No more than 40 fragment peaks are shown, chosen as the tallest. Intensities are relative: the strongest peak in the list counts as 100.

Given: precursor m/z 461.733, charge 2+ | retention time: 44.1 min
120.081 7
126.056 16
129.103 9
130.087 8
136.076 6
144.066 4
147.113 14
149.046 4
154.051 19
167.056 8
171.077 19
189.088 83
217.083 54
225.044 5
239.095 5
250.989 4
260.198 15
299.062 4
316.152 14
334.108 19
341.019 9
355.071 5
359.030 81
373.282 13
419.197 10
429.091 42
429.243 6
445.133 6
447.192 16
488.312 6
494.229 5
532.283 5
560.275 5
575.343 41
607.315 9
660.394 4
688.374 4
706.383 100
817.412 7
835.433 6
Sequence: SEMSDLLK - confident
Modifications: none | Formula: C38H67N9O15S | Theoretical neutral mass: 921.4477 Da | Intensity explained: 59% | Protein match: m7GpppN-mRNA hydrolase (DCP2, Q8IU60) | Position in protein: 305-312
Peak labels:
129.103 → y1-H2O
130.087 → y1-NH3
147.113 → y1
189.088 → a2
217.083 → b2
260.198 → y2
316.152 → internal-SDL
334.108 → internal-MSD
373.282 → y3
447.192 → internal-MSDL
488.312 → y4
575.343 → y5
688.374 → y6-H2O
706.383 → y6
817.412 → y7-H2O
835.433 → y7

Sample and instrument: The sample originates from Homo sapiens. How were the ions fragmented? By HCD.